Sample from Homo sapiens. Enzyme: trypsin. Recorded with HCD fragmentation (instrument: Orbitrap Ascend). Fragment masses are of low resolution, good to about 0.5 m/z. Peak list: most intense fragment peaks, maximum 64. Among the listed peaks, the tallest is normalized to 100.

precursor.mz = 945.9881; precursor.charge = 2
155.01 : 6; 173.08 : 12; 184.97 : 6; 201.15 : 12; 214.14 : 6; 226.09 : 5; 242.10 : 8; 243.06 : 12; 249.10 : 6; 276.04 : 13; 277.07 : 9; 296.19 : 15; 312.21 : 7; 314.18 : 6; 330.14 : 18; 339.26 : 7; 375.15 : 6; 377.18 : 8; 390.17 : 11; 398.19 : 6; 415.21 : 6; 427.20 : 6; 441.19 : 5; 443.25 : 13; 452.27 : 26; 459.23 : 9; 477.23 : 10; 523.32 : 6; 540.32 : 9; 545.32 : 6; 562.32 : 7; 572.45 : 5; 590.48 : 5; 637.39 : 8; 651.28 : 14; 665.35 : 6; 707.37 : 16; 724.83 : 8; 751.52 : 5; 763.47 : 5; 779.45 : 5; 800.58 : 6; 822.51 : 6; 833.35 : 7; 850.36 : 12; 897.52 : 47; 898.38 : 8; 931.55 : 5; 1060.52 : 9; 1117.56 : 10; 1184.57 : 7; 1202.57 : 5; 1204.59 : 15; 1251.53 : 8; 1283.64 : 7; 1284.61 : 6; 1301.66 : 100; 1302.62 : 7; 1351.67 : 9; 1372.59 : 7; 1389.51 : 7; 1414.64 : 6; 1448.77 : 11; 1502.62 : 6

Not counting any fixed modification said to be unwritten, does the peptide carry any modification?
Yes. The peptide carries the following: a heavy SILAC label on K17.

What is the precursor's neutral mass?
The m/z less the proton mass (1.00728), all multiplied by 2, is 1889.962 Da.

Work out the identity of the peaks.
{"155.01": "y1 +K(+8.01)", "452.27": "y4 +PTV", "523.32": "y5 +A", "637.39": "y6 +N", "800.58": "y7 +Y", "897.52": "y8 +P", "1060.52": "y9 +Y", "1117.56": "y10 +G", "1204.59": "y11 +S", "1301.66": "y12 +P", "651.28": "y12^2+", "1448.77": "y13 +F", "724.83": "y13^2+", "201.15": "b2 +LS", "314.18": "b3 +L", "443.25": "b4 +E", "1283.64": "y12-18", "296.19": "b3-18", "572.45": "b5-18", "1351.67": "b12-17", "173.08": "a2", "415.21": "a4", "562.32": "a5", "898.38": "y8 13C", "1302.62": "y12 13C"}

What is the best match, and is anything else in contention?
* LSLEFPSGYPYNAPTVK(+8.01) (very strong, 99%)

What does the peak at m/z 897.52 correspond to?
That peak, m/z 897.52, is y8: the last 8 residues (PYNAPTVK), charge 1+.